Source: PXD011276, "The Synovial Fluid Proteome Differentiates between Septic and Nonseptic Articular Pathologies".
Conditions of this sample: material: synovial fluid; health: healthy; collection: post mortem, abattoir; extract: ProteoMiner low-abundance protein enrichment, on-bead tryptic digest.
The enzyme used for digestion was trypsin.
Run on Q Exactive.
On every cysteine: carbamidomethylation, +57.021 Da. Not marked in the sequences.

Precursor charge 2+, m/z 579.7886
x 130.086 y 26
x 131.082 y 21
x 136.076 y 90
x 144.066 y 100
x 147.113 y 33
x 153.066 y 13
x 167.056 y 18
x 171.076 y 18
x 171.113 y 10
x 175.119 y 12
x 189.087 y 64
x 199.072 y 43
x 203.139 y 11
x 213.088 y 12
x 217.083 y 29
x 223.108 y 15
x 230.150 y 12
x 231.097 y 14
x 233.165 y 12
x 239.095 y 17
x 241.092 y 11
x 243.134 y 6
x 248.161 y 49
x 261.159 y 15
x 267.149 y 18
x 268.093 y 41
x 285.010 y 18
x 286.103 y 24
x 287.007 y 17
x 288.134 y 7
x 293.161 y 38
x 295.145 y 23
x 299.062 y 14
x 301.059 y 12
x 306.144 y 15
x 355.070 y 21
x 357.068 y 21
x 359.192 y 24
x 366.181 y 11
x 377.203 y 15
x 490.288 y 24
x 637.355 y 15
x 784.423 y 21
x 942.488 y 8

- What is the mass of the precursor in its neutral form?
  1157.563 Da [(m/z − 1.00728) × 2].

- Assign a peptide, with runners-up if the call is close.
  DTSAFFLETK, secure, 99%

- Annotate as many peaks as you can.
  y1-NH3+ at 130.086, y1+ at 147.113, a2+ at 189.087, b2-H2O+ at 199.072, b2+ at 217.083, y2-H2O+ at 230.150, y2+ at 248.161, b3-H2O+ at 286.103, int(SAF-H2O) at 288.134, int(SAF) at 306.144, y3-H2O+ at 359.192, int(AFF) at 366.181, y3+ at 377.203, y4+ at 490.288, y5+ at 637.355, y6+ at 784.423, y8+ at 942.488

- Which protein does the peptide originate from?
  Docking protein 2 (DOK2, F6WCN4), residues 189 to 198.

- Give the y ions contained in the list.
  y1, y2, y3, y4, y5, y6 and y8.